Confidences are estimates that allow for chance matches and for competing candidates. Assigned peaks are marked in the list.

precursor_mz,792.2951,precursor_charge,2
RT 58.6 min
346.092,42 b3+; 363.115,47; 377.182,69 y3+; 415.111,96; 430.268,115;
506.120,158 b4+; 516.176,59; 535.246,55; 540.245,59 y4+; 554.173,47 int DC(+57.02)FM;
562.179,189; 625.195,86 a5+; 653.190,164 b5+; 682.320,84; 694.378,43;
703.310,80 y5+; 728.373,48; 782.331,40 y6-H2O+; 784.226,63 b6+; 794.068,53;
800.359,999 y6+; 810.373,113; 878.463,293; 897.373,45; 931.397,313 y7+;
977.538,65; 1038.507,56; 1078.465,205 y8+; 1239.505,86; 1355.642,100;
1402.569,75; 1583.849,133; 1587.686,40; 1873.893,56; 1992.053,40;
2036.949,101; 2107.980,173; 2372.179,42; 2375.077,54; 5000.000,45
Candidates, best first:
  DDDC(+57.02)FMPYYDSR, confident, 99%
Modified residues: carbamidomethylation on C4
Molecular formula: C67H90N16O25S2
Monoisotopic mass: 1582.5704 Da
Mass error: +3.3 ppm
Explained intensity: 50%
Observed mass: 1582.576 Da

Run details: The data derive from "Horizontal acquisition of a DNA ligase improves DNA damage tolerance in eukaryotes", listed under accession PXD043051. This one is from Adineta vaga. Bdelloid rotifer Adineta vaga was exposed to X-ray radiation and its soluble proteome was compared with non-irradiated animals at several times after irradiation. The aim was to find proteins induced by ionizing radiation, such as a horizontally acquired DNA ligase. Sample details: material: whole animal soluble protein extract. Proteolysis: trypsin. Run on timsTOF Pro.